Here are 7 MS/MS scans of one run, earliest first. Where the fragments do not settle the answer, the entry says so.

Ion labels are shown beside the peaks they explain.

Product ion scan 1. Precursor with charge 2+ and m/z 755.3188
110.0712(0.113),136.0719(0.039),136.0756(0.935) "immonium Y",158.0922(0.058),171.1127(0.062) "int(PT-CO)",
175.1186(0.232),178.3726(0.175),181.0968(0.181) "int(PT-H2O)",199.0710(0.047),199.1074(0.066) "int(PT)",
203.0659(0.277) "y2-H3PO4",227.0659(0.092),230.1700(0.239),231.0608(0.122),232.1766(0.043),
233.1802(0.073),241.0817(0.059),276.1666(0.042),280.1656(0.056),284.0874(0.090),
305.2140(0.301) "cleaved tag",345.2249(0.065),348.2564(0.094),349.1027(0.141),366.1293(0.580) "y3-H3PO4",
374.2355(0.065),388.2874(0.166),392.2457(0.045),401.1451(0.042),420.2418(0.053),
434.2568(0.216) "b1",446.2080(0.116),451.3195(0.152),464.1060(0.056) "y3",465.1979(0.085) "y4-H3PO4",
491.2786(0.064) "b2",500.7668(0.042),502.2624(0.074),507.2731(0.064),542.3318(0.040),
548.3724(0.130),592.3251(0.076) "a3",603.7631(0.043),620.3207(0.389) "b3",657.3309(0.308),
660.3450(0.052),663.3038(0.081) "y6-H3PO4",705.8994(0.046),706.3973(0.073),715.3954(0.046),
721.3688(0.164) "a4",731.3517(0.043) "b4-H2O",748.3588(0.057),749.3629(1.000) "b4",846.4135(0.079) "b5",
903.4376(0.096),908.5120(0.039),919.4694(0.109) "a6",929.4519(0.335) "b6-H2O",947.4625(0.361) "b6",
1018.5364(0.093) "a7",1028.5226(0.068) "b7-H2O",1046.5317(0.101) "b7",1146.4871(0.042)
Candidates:
#1 [+304.2071]-EGEEPTVYS[+79.9663]D	0.99
Source protein: Membrane-associated progesterone receptor component 1 (Pgrmc1, O55022); Stretches of unproven order: Y8-D10

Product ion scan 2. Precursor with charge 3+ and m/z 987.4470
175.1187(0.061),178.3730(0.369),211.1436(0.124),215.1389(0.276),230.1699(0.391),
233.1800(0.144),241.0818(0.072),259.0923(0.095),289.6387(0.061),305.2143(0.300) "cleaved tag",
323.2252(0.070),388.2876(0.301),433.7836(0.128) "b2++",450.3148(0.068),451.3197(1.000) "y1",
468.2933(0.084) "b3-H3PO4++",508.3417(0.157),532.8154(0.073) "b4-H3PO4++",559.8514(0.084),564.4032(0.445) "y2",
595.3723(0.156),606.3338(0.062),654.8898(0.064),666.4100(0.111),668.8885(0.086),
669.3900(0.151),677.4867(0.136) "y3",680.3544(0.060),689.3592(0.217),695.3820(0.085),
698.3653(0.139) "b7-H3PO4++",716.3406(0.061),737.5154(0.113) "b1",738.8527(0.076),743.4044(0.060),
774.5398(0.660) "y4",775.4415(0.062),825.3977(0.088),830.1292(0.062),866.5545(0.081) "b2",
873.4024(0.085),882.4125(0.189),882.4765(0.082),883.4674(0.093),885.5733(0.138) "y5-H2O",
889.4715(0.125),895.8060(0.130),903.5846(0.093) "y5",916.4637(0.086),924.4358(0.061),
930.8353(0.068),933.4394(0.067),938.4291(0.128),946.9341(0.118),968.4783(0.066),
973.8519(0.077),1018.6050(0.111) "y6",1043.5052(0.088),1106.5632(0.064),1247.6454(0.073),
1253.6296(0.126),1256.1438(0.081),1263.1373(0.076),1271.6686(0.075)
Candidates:
#1 [+304.2071]-K[+304.2071]ES[+79.9663]ESEDS[+79.9663]S[+79.9663]DDEPLIK[+304.2071]	0.90
Source protein: Protein DEK (Dek, Q7TNV0); Stretches of unproven order: S3-D10

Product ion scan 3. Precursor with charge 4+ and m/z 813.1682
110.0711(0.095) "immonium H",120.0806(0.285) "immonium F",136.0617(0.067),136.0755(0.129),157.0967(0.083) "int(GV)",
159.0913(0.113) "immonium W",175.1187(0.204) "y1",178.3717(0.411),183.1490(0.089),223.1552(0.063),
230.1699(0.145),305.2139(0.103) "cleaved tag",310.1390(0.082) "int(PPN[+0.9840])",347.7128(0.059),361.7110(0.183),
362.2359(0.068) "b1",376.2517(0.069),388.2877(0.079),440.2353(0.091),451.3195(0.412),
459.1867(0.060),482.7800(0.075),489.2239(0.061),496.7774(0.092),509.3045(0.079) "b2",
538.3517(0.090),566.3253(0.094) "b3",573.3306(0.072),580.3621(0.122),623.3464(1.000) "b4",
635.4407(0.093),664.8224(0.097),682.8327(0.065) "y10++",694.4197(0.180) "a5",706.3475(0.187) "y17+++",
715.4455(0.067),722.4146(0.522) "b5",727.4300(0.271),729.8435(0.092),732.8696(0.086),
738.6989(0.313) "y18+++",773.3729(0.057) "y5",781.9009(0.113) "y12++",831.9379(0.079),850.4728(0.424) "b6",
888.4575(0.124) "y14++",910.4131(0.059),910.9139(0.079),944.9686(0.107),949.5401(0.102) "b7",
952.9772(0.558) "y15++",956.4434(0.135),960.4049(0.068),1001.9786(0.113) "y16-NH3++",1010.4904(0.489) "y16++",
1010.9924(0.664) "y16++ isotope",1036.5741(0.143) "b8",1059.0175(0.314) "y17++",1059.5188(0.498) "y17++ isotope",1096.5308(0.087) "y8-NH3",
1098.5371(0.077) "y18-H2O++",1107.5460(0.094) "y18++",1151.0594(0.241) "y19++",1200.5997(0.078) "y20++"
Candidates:
#1 [+304.2071]-GFGGVQVSPPN[+0.9840]ENVVVHNPSRPWWER	0.98
Stretches of unproven order: N13-V14, H17-R21, P22-E25

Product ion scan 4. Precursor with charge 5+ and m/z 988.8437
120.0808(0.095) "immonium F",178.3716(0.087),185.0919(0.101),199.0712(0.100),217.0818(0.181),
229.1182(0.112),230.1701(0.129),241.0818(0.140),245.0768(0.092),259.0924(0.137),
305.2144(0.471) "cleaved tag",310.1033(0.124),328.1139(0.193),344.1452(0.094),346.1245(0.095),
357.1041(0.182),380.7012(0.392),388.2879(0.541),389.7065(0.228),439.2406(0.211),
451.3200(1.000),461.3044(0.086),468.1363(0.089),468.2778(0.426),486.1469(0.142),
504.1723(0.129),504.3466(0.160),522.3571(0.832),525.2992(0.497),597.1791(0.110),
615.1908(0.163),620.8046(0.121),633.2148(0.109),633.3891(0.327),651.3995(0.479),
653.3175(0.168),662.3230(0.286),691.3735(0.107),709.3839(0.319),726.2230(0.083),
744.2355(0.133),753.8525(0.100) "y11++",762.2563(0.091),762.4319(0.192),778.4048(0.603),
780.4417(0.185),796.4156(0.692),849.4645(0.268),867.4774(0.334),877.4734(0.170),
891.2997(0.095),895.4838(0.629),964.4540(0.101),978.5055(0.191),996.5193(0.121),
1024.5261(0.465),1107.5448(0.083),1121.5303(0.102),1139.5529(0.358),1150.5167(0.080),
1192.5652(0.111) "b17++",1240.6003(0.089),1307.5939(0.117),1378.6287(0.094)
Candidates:
#1 [+304.2071]-M[+15.9949]VTALGTHWHPEHFC[+57.0215]C[+57.0215]VSC[+57.0215]GEPFGEEGFHEREGRPYC[+57.0215]R picked at isotope +1	0.60

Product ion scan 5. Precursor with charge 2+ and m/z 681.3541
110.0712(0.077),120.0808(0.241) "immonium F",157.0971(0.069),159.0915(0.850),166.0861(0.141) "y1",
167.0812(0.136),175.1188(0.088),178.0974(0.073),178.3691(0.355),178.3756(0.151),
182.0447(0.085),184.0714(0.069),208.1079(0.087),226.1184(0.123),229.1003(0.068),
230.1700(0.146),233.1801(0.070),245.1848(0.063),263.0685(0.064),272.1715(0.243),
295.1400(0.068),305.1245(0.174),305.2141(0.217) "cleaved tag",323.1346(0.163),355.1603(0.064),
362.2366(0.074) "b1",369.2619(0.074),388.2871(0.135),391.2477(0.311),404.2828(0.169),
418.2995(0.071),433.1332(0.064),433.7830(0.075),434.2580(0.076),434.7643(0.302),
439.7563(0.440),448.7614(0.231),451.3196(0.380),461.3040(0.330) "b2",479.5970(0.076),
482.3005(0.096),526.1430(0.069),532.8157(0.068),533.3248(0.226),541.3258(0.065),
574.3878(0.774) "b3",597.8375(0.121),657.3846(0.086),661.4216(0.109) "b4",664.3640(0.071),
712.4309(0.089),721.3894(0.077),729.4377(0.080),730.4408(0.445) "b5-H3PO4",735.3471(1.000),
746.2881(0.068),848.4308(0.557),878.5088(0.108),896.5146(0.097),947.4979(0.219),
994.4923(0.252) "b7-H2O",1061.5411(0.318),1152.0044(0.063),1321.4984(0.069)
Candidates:
#1 [+304.2071]-GVLSS[+79.9663]PSLAF	0.98
Source protein: Nucleoporin NUP35 (Nup35, Q8R4R6); Stretches of unproven order: S5-A9

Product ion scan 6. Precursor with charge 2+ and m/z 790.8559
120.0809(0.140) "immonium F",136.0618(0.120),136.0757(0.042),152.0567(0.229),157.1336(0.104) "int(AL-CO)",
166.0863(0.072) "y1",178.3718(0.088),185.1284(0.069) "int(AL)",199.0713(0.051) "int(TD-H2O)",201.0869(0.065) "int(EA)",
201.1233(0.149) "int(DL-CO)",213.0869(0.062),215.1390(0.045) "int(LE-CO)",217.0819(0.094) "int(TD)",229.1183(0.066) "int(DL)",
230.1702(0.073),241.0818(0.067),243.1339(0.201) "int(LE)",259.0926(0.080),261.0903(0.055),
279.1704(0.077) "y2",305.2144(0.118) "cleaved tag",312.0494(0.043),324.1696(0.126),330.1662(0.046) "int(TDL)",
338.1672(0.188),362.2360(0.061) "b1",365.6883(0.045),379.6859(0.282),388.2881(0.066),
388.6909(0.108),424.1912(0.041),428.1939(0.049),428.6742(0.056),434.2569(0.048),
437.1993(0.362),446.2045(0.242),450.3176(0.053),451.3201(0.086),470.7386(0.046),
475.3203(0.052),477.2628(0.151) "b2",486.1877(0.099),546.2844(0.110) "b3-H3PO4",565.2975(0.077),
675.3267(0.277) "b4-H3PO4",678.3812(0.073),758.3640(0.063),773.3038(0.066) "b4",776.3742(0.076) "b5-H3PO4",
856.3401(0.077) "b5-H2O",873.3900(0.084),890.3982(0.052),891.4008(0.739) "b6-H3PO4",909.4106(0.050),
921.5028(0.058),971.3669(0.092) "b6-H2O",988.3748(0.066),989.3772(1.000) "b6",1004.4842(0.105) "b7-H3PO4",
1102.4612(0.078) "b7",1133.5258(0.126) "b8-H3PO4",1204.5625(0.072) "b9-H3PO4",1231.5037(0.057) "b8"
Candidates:
#1 [+304.2071]-GDS[+79.9663]ETDLEALF	0.99
Source protein: Transcriptional coactivator YAP1 (Yap1, P46938); Stretches of unproven order: S3-E4, T5-D6

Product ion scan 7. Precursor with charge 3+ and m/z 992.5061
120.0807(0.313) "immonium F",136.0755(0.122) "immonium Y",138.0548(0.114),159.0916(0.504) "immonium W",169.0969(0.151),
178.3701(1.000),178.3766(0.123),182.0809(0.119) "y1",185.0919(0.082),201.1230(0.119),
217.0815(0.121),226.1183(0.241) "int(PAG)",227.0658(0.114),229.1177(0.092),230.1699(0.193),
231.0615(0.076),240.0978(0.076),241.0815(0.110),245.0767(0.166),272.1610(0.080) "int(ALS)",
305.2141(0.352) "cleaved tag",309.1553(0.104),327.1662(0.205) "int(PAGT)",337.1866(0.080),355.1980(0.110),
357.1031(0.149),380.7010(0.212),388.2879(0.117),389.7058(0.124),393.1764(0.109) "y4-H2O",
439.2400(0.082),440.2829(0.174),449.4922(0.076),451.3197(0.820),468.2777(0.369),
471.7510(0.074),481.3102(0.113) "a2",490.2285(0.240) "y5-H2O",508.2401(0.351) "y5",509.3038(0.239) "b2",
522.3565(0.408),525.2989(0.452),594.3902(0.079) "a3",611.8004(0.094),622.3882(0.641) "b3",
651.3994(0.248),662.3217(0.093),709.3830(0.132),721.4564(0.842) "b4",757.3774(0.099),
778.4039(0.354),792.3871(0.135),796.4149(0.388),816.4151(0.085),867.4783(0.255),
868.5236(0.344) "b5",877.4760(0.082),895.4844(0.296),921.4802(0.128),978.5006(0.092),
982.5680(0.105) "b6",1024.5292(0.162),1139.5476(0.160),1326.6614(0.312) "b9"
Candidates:
#1 [+304.2071]-GFIVFNNDDWALSATLQTGLPAGTY	0.90
Stretches of unproven order: G1-F2, N7-D9, W10-L20, P21-T24

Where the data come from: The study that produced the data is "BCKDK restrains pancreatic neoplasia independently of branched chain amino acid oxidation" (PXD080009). Source organism: Mus musculus. Mouse pancreas tissue from a KRAS G12D PanIN model was analysed to study the role of BCKDK and BCKDH complex loss in pancreatic neoplasia. Phosphopeptides were enriched and quantified with TMT 16-plex labelling. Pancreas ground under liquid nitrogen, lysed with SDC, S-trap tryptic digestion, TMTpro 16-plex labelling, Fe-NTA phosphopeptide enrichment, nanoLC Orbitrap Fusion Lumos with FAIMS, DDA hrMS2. Sample details: material: pancreas tissue; extract: phosphopeptide enrichment (Fe-NTA). The protein sample was treated with trypsin for digestion. For these measurements the instrument was Orbitrap Fusion Lumos and fragmentation was done by HCD.